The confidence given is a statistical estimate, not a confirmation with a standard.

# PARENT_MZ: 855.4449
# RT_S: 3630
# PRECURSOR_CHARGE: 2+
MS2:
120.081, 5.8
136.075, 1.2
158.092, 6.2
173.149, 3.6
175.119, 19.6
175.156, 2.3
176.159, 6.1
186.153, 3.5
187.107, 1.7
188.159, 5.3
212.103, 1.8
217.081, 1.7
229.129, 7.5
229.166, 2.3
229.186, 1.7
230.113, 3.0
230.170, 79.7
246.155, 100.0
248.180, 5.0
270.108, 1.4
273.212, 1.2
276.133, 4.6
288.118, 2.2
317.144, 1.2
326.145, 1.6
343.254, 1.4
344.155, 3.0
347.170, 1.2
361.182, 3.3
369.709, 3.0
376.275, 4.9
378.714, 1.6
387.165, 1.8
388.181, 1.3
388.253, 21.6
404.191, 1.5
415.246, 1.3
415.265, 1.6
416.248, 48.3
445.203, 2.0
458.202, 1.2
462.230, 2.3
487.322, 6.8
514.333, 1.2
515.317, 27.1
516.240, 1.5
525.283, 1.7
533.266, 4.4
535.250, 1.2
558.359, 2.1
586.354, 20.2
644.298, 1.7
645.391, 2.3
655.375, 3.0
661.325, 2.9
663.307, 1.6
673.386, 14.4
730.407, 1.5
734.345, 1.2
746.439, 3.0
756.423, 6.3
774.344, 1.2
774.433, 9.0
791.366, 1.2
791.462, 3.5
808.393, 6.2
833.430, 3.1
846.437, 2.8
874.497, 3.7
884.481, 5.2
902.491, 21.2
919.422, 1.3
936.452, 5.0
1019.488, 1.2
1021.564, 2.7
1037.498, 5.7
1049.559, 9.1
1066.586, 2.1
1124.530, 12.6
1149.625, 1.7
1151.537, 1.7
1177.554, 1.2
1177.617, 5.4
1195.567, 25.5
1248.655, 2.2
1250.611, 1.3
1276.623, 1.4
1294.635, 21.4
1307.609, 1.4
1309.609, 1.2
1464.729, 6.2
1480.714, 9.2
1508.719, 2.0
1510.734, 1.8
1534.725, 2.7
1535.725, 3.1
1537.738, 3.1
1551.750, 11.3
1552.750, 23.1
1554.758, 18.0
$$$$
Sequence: [TMT6plex]-WVASTQFQATDAR
Confidence: almost certain
Chemical formula: C73[13C]4H117N20[15N]O23 | Mass error: +1.0 ppm | Intensity explained: 79% | Bond coverage: 12 of 12 | Species: Drosophila melanogaster | Neutral mass: 1708.875 Da | Order taken from the database: none
Ions assigned: 120.08 immonium F | 158.09 y1-NH3 | 175.12 y1 | 212.10 int(TQ-H2O) | 217.08 int(TD) | 229.13 y2-NH3 | 230.11 int(TQ) | 230.17 intact tag | 246.16 y2 | 270.11 int(ATD-H2O) | 276.13 int(QF) | 288.12 int(ATD) | 317.14 int(STQ) | 344.16 y3-NH3 | 347.17 int(FQA) | 361.18 y3 | 388.18 int(ASTQ) | 388.25 a1 | 404.19 int(QFQ) | 416.25 b1 | 445.20 y4-NH3 | 462.23 y4 | 487.32 a2 | 515.32 b2 | 516.24 y5-NH3 | 533.27 y5 | 558.36 a3 | 586.35 b3 | 644.30 y6-NH3 | 645.39 a4 | 655.38 b4-H2O | 661.33 y6 | 673.39 b4 | 746.44 a5 | 756.42 b5-H2O | 774.43 b5 | 791.37 y7-NH3 | 808.39 y7 | 846.44 prec-H2O++ | 874.50 a6 | 884.48 b6-H2O | 902.49 b6 | 919.42 y8-NH3 | 936.45 y8 | 1019.49 y9-H2O | 1021.56 a7 | 1037.50 y9 | 1049.56 b7 | 1124.53 y10 | 1149.63 a8 | 1177.55 y11-H2O | 1177.62 b8 | 1195.57 y11 | 1248.66 b9 | 1276.62 y12-H2O | 1294.64 y12 | 1464.73 b11

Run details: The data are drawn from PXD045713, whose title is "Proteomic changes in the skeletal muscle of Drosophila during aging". The sample was taken from Drosophila melanogaster. Conditions of this sample: run type: fraction series; strain: w1118; material: thorax (skeletal muscle), male; mixed conditions: age 1 week and 8 weeks; fraction: 1. Digested with trypsin. Mass spectrometer Orbitrap Fusion, fragmentation HCD.